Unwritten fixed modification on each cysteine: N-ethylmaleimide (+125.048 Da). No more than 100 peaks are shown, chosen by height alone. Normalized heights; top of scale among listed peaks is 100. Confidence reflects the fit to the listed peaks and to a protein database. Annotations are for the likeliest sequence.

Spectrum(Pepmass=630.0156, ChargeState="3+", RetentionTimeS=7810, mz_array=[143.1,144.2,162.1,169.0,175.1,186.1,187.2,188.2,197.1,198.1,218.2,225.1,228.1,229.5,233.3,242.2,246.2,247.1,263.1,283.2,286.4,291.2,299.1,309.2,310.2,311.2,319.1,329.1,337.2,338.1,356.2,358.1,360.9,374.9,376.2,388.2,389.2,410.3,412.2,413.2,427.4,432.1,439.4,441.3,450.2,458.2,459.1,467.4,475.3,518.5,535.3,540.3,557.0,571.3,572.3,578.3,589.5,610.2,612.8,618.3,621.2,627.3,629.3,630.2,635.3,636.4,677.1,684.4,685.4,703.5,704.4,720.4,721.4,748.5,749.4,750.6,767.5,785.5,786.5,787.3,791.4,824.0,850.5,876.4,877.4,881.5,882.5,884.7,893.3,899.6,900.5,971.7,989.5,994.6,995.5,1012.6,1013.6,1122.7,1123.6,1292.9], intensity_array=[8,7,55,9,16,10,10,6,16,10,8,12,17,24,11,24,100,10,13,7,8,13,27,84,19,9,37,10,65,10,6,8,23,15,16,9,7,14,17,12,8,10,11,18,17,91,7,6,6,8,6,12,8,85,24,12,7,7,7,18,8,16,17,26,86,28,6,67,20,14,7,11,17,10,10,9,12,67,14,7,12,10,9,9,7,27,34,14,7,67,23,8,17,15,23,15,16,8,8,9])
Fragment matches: 162.1: a_1; 175.1: y_1; 246.2: y_2; 286.4: y_5(2+); 309.2: a_2; 319.1: b_2-18; 337.2: b_2; 450.2: b_3 or y_8(2+); 458.2: y_4; 459.1: y_4 isotope; 571.3: y_5; 572.3: y_5 isotope; 578.3: b_4; 627.3: y_11(2+); 635.3: b_5; 636.4: b_5 isotope; 684.4: y_6; 685.4: y_6 isotope; 748.5: b_6; 767.5: y_14-18(2+) or y_7-18; 785.5: y_7; 786.5: y_7 isotope; 876.4: b_7; 882.5: y_8-17; 899.6: y_8; 900.5: y_8 isotope; 989.5: b_8; 995.5: y_9-17; 1012.6: y_9; 1122.7: y_10-18; 1123.6: y_10-17
Interpretation: (ac)-FFLQGIQLNTILPDAR (more likely than not)
Precursor neutral mass: 1887.025 Da

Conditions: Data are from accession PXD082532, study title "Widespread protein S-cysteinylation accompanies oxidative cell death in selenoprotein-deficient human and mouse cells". The study's record names Homo sapiens and Mus musculus. Sample conditions: extract: in-gel tryptic digest. Digestion enzyme: trypsin. Data were collected with HCD fragmentation on Orbitrap Fusion Lumos. Fragment m/z values are accurate only to about 0.5.